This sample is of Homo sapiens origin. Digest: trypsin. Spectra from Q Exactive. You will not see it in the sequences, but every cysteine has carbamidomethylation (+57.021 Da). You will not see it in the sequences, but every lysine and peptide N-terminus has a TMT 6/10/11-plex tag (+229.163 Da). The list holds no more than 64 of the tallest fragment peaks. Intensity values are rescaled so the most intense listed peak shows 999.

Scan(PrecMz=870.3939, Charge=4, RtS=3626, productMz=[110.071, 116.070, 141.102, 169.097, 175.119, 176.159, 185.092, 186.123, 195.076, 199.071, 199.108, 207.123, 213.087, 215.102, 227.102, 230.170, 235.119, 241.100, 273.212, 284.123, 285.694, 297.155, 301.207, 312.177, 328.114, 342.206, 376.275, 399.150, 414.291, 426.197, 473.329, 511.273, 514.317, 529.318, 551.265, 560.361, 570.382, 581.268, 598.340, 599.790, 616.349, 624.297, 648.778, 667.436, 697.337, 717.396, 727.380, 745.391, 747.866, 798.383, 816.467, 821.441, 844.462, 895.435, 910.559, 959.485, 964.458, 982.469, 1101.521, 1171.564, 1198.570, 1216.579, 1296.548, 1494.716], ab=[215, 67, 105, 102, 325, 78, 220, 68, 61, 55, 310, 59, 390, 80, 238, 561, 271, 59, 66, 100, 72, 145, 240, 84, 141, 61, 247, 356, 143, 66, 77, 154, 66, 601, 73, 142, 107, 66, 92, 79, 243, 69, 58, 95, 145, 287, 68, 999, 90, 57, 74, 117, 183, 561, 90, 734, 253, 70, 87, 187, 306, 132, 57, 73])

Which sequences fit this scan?
ALDSEVDPDPEGDLGM(+15.99)PAQPHS(+79.97)PTGEAQHR - almost certain

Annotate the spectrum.
| m/z | ion |
|---|---|
| 175.119 | y1 |
| 312.177 | y2 |
| 511.273 | y4 |
| 697.337 | y6 |
| 798.383 | y7 |
| 895.435 | y8 |
| 1296.548 | y11 |
| 648.778 | y11++ |
| 301.207 | b1 |
| 414.291 | b2 |
| 529.318 | b3 |
| 616.349 | b4 |
| 745.391 | b5 |
| 844.462 | b6 |
| 959.485 | b7 |
| 1171.564 | b9 |
| 964.458 | y9-H3PO4 |
| 1101.521 | y10-H3PO4 |
| 551.265 | y10-H3PO4++ |
| 1198.570 | y11-H3PO4 |
| 599.790 | y11-H3PO4++ |
| 1494.716 | y14-H3PO4 |
| 747.866 | y14-H3PO4++ |
| 598.340 | b4-H2O |
| 727.380 | b5-H2O |
| 273.212 | a1 |
| 717.396 | a5 |
| 816.467 | a6 |
| 141.102 | int PA-CO |
| 169.097 | int PA |
| 185.092 | int DP-CO |
| 199.108 | int PT |
| 207.123 | int PH-CO |
| 213.087 | int DP |
| 215.102 | int VD |
| 227.102 | int PE |
| 235.119 | int PH |
| 284.123 | int PEG |
| 297.155 | int PAQ |
| 328.114 | int DPD |
| 399.150 | int DPEG |
| 110.071 | imm(H) |
| 230.170 | tag ion |

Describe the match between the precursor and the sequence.
Expected m/z 870.3910; deviation +3.4 ppm.

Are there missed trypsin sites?
Missed cleavages: none.

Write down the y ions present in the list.
y1, y2, y4, y6, y7, y8 and y11.

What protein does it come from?
Isoform 2 of Single Ig IL-1-related receptor (SIGIRR, Q6IA17-2), residues 343 to 372.